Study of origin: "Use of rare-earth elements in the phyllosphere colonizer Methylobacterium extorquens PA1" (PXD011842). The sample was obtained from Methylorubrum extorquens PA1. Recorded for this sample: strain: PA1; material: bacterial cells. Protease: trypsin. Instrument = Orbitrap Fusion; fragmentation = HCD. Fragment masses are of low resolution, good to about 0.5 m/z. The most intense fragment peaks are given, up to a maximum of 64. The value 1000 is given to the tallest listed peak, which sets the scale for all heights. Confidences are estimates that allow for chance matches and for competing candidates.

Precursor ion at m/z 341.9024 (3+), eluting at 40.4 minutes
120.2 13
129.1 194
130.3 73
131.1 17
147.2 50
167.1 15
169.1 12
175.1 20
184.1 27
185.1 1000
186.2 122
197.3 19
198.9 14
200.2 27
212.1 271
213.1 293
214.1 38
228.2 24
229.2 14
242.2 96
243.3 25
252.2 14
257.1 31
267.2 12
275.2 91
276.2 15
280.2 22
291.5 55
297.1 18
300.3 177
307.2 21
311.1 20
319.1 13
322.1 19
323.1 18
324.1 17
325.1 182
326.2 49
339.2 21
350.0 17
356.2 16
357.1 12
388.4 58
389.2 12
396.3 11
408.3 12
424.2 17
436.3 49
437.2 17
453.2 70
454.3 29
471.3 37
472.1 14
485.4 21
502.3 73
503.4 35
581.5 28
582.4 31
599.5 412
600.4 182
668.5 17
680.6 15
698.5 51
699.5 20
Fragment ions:
129.1 y1-18
147.2 y1
185.1 a2
213.1 b2 or b4^2
275.2 y2
300.3 y5^2
388.4 y3
389.2 y3 iso1
502.3 y4
582.4 y5-17
599.5 y5
600.4 y5 iso1
698.5 y6
699.5 y6 iso1
Rank 1: LVIVPNLKK - 99%
Elemental formula: C49H90N12O11; Monoisotopic mass: 1022.6852 Da; Matched intensity: 60%; Source protein: 4-aminobutyrate aminotransferase (BK022_07610, A0A1S1P7B8); Location: 53-61; Precursor neutral mass: 1022.685 Da; Residues the ladder does not order: L1-I3